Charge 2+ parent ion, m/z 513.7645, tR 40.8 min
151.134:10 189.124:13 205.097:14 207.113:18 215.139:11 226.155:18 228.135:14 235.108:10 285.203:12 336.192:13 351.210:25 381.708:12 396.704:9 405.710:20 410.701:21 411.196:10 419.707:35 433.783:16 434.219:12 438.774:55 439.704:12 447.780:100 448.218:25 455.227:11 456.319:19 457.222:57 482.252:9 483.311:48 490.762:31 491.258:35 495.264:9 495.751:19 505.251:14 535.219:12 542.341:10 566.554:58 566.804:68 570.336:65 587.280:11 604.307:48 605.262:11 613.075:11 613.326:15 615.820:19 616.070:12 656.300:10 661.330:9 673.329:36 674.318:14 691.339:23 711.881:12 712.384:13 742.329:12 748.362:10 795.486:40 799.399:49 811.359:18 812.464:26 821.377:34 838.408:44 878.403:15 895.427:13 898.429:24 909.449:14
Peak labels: 604.307 b_5; 838.408 b_7; 673.329 b_6-H2O; 419.707 b_7++; 821.377 b_7-NH3; 448.218 b_8++; 898.429 y_8; 691.339 b_6; 410.701 b_7-H2O++; 878.403 b_8-NH3; 505.251 precursor-NH3++; 674.318 b_6-NH3; 895.427 b_8; 336.192 y_3; 189.124 y_2; 742.329 y_7; 285.203 b_2; 439.704 b_8-NH3++; 587.280 b_5-NH3; 411.196 b_7-NH3++
Leading candidate: KRMGMSFGL (0.99)
Monoisotopic mass: 1025.5150 Da | Share of listed intensity explained: 29% | Backbone bonds with an ion: 6 of 8 | From protein: Transcription factor Dp-2 (TFDP2, Q14188) | Position in protein: 316-324 | Species: Homo sapiens | Precursor neutral mass: 1025.514 Da | Order not fixed by the main ion series: M3-M5

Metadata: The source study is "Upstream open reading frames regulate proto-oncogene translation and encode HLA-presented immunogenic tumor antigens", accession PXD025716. Derived from Homo sapiens. Sample conditions: material: CD34-enriched hematopoietic progenitor cells from mobilized blood; clinical group: benign (no hematological malignancy); extract: HLA class I peptides (W6/32 immunoaffinity); method: nano-LC-MS/MS, Orbitrap Fusion Lumos, CID, positive. No digest: the peptides were measured without adding a protease. MS/MS fragmentation: CID.